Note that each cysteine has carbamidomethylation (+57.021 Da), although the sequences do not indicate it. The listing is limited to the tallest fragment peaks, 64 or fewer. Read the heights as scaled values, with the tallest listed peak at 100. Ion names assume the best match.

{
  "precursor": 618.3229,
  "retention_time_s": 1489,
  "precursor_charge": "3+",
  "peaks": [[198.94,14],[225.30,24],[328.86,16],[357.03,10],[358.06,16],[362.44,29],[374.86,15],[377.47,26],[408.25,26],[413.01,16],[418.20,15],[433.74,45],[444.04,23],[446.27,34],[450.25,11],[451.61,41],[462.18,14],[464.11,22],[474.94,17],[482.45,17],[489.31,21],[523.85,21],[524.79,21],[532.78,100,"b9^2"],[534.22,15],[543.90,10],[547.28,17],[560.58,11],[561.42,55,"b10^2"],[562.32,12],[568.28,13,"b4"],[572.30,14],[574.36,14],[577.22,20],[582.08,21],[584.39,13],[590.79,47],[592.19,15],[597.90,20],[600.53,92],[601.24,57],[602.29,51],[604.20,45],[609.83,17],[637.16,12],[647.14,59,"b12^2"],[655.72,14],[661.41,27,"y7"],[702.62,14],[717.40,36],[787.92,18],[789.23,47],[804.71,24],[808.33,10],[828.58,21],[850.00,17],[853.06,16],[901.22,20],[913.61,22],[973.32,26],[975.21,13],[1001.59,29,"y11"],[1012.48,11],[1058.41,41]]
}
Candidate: M[Oxidation]KEYNVAIVGATGAVGEK (probable, 90%)
Chemical formula: C80H133N21O27S
Error: +3.7 ppm
Explained intensity: 17%
Bond coverage: 6 of 17
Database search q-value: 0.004
Protein match: Aspartate-semialdehyde dehydrogenase (asd, A0A2T5IRF1)
Residues: 2-19
Measured neutral mass: 1851.947 Da

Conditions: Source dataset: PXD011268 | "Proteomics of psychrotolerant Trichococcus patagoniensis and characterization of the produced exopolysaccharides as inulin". Sample from Trichococcus patagoniensis. The sample: strain: DSM 18806T; material: cells; treatment: growth at 30 °C; extract: French press lysate, in-gel tryptic digest; fraction: gel slice b. Cleavage enzyme: trypsin. Fragment spectra were generated by CID and measured on LTQ Orbitrap. MS2 resolution: low (0.5 m/z tolerance).